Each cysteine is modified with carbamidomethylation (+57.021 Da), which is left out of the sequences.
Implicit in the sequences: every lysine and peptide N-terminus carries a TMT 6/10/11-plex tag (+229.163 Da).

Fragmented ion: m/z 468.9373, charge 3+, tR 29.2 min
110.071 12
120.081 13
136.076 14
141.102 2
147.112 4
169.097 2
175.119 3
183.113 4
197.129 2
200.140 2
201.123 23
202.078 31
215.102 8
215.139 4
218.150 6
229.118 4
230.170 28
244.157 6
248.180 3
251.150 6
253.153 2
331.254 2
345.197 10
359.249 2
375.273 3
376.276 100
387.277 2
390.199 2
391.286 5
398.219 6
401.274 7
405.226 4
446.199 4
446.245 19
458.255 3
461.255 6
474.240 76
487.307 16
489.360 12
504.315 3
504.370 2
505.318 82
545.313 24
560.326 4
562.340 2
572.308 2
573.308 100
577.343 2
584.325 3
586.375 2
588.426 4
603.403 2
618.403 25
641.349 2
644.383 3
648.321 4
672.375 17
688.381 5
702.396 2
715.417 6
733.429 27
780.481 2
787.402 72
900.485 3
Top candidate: DEVVDLEK (99%)
Theoretical neutral mass: 1403.7914 Da
Mass error: -0.9 ppm
Cleavages seen: 7 of 7
Measured neutral mass: 1403.790 Da
Order taken from the database: none
Marked peaks: b3 573.308, y1 376.276, y2 505.318, b2 474.240, b5 787.402, cleaved tag 230.170, y4 733.429, y3 618.403, a3 545.313, EV-CO internal 201.123, a2 446.245, b4 672.375, y2-H2O 487.307, b1 345.197, VD internal 215.102, y4-H2O 715.417, y2-H2O++ 244.157, EV internal 229.118, a4 644.383, b6 900.485, y1-NH3 359.249

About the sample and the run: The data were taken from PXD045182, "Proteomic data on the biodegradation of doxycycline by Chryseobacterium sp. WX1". The specimen is from Chryseobacterium sp. P567. Digestion: trypsin. Which instrument and fragmentation? Orbitrap Exploris 480 and HCD.